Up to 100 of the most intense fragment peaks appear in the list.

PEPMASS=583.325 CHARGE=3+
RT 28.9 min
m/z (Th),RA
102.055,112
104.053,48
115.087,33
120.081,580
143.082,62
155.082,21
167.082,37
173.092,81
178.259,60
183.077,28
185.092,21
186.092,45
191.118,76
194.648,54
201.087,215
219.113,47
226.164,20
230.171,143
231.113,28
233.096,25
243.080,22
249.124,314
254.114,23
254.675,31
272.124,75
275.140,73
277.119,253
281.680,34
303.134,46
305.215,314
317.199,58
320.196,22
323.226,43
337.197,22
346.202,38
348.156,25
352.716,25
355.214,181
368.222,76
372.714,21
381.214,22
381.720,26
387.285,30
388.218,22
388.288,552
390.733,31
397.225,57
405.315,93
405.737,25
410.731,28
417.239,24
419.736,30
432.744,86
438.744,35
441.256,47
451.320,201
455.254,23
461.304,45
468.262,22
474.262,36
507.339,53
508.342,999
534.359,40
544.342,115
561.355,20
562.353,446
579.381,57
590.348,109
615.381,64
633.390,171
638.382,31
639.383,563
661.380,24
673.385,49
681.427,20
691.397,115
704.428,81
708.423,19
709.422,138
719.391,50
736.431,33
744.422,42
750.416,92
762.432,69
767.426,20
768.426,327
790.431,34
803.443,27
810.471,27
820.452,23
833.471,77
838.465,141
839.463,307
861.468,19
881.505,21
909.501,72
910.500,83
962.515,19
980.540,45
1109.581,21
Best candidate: FEK(tmtpro)EAAEMGK(tmtpro)
Assignment confidence: high
Not ruled out: n/a
Modifications: a TMTpro tag on K3 and a TMTpro tag on K10
Monoisotopic mass: 1746.9472 Da
Intensity explained: 71%
Cleavages seen: 8 of 9
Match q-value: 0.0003
Precursor neutral mass: 1746.953 Da
Stretches of unproven order: F1-E2
Matched peaks:
ion	m/z
imm. E	102.055
imm. M	104.053
AA-CO internal	115.087
imm. F	120.081
AA internal	143.082
EA-CO internal	173.092
EA-H2O internal	183.077
EA internal	201.087
y(1)++	226.164
a(2)+	249.124
EAA-H2O internal	254.114
y(2)++	254.675
EAA internal	272.124
b(2)+	277.119
intact tag	305.215
y(3)++	320.196
b(3)++	355.214
b(4)-H2O++	410.731
b(4)++	419.736
y(1)+	451.320
b(5)++	455.254
y(2)+	508.342
EK(tmtpro)-CO internal	534.359
EK(tmtpro)-H2O internal	544.342
EK(tmtpro) internal	562.353
K(tmtpro)EA-H2O internal	615.381
K(tmtpro)EA internal	633.390
y(3)+	639.383
EK(tmtpro)E-H2O internal	673.385
a(3)+	681.427
EK(tmtpro)E internal	691.397
K(tmtpro)EAA internal	704.428
b(3)+	709.422
y(8)++	736.431
y(4)-H2O+	750.416
EK(tmtpro)EA internal	762.432
y(4)+	768.426
a(4)+	810.471
b(4)-H2O+	820.452
b(4)+	838.465
y(5)+	839.463
a(5)+	881.505
b(5)+	909.501
y(6)+	910.500
b(6)+	980.540
b(7)+	1109.581

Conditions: This one is from Mus musculus. The digest was prepared with trypsin. The spectra come from Orbitrap Fusion Lumos, and fragmentation was by HCD.